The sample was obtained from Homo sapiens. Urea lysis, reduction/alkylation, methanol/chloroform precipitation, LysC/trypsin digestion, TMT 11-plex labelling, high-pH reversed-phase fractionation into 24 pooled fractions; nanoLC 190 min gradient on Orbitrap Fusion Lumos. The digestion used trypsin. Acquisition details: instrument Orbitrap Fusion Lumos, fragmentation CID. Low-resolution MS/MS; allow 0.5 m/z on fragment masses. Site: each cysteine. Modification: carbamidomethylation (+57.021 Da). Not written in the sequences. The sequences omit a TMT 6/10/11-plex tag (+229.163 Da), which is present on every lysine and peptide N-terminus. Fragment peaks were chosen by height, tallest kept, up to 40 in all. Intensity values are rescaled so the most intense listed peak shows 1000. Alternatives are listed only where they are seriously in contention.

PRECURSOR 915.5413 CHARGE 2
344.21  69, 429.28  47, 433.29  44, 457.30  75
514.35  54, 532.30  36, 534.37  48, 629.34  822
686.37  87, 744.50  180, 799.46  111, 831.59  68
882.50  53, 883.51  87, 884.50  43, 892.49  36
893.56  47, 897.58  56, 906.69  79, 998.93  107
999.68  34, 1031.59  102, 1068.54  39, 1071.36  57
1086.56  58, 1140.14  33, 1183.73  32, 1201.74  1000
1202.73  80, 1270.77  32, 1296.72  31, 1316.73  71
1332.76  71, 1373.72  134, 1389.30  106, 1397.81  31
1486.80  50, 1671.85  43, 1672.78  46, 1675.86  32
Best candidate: NIGN[Deamidated]GIISSPLTGK
Confidence in the match: very strong, 98%
Modifications: deamidation on N4
Monoisotopic mass: 1829.0664 Da
Mass error: +0.9 ppm
Intensity explained: 78%
Cleavages seen: 10 of 13
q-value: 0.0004
Taxon: Homo sapiens
Marked peaks: {"344.21": "b1", "429.28": "a2", "433.29": "y2", "457.30": "b2", "514.35": "b3", "534.37": "y3", "629.34": "b4", "686.37": "b5", "744.50": "y5", "799.46": "b6", "831.59": "y6", "906.69": "prec-H2O++", "999.68": "b8", "1031.59": "y8", "1068.54": "b9-H2O", "1086.56": "b9", "1201.74": "y10", "1202.73": "y10 iso1", "1296.72": "b11", "1316.73": "y11", "1373.72": "y12", "1397.81": "b12", "1486.80": "y13"}